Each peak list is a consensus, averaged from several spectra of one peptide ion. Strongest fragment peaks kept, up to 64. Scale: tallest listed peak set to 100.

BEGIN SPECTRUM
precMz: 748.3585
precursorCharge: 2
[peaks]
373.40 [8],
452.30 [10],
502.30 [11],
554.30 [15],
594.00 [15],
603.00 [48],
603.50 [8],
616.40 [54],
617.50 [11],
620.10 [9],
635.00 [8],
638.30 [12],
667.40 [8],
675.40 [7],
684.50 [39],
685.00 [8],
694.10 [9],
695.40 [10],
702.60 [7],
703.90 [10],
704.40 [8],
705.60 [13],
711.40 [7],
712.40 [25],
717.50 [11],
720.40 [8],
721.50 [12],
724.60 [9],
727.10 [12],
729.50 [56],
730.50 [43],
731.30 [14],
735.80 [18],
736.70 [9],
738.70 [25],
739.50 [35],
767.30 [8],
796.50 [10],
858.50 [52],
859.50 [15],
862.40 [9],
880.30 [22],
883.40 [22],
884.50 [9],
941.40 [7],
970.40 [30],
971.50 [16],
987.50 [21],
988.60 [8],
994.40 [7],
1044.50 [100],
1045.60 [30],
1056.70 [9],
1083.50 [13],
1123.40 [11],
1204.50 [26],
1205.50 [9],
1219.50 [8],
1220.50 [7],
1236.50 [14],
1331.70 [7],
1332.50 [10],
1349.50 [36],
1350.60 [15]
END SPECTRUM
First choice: AGYC[Carbamidomethyl]GEEINELIK (0.99)
Mods: carbamidomethylation on C4; Intensity explained: 62%; Bond coverage: 11 of 12
Fragment ions:
502.30  y4
603.00  y10(2+)
616.40  y5
617.50  y5 13C
620.10  b6-H2O
638.30  b6
684.50  y11(2+)
711.40  y6-H2O
712.40  y6-NH3
729.50  y6
739.50  precursor-H2O(2+)
767.30  b7
858.50  y7
859.50  y7 13C
862.40  b8-H2O
880.30  b8
987.50  y8
988.60  y8 13C
994.40  b9
1044.50  y9
1045.60  y9 13C
1123.40  b10
1204.50  y10
1205.50  y10 13C
1219.50  b11-NH3
1220.50  b11-NH3 13C
1236.50  b11
1331.70  b12-H2O
1332.50  b12-NH3
1349.50  b12

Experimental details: The biological material was derived from Schizosaccharomyces pombe. Dissociation method: CID. Fragment masses are of low resolution, good to about 0.5 m/z.